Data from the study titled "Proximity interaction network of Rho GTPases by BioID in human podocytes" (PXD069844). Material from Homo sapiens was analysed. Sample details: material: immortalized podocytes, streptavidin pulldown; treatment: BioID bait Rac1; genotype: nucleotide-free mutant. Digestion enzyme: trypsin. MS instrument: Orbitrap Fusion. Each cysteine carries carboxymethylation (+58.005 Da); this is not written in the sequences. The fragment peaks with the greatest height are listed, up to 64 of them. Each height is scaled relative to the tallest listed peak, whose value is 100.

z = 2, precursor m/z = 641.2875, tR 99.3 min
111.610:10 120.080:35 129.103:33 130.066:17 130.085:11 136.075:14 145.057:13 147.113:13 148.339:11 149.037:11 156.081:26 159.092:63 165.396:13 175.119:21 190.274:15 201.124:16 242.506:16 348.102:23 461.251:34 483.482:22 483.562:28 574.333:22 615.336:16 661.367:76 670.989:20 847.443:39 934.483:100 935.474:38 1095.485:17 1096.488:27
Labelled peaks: y8 = 934.483, y6 = 661.367, W immonium = 159.092, y7 = 847.443, y4 = 461.251, b2 = 348.102, y5 = 574.333, y1 = 175.119, y9 = 1095.485, SL internal = 201.124
Shortlist:
1. WCSWSLSQAR, near certain
Modifications: only the fixed ones; Calculated monoisotopic mass: 1280.5608 Da; Mass error: -0.3 ppm; Matched intensity: 51%; Bonds covered: 7 of 9; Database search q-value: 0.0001; Organism: Homo sapiens; Residues whose order the peaks leave open: S7-A9